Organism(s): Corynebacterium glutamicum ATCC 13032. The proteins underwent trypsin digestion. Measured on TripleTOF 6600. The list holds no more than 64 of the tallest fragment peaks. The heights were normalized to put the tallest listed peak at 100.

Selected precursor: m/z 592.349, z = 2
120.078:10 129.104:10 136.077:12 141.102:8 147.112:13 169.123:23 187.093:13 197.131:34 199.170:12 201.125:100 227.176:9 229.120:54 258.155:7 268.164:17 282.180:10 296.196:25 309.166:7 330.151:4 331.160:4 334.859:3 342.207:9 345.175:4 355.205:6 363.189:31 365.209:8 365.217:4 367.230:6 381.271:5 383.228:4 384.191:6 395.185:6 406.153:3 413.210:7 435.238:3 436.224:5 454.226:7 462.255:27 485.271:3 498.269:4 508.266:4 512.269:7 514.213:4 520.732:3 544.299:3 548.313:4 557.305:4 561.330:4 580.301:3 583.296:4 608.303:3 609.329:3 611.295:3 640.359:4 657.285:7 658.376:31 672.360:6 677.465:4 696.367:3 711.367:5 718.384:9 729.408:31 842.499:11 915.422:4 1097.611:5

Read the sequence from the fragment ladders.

For precursor m/z 592.349 and charge 2+: neutral mass 1182.683 Da.

Stepping through the y ions from the C-terminus, beginning from water plus a proton (19.018):
y1 147.112: +128.094 = K
y3 363.189: +216.077 = tentatively C + L/I, or D + T, or E + S, order unknown
y4 462.255: +99.066 = V
y5 561.330: +99.075 = V
y6 658.376: +97.046 = P
y7 729.408: +71.032 = A
y8 842.499: +113.091 = L/I
MH+ minus the last y ion: 341.19 = a stretch of undetermined residues

b series, read from the N-terminus, beginning at a proton (1.007):
b2 229.120: +228.113 = tentatively D + L/I, or E + V, or M + P, order unknown
b3 342.207: +113.087 = L/I

So far the sequence reads {228.113}LLAPVV{216.077}K, with masses in place of the unread parts. L stands for leucine or isoleucine, which have the same mass.

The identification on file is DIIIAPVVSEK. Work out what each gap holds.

Gap 228.113 -> DI (228.111)
Gap 216.077 -> SE (216.075)
Its calculated mass is 1182.686 Da, and the precursor gives 1182.683.

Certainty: near certain
Ion assignments:
147.112,y1
363.189,y3
462.255,y4
561.330,y5
658.376,y6
729.408,y7
365.209,y7^2
842.499,y8
229.120,b2
342.207,b3
129.104,y1-H2O
345.175,y3-H2O
544.299,y5-NH3
640.359,y6-H2O
201.125,a2
227.176,int(II)
268.164,int(APV)
282.180,int(IAP)
296.196,int(PVV)
383.228,int(PVVS)
512.269,int(PVVSE)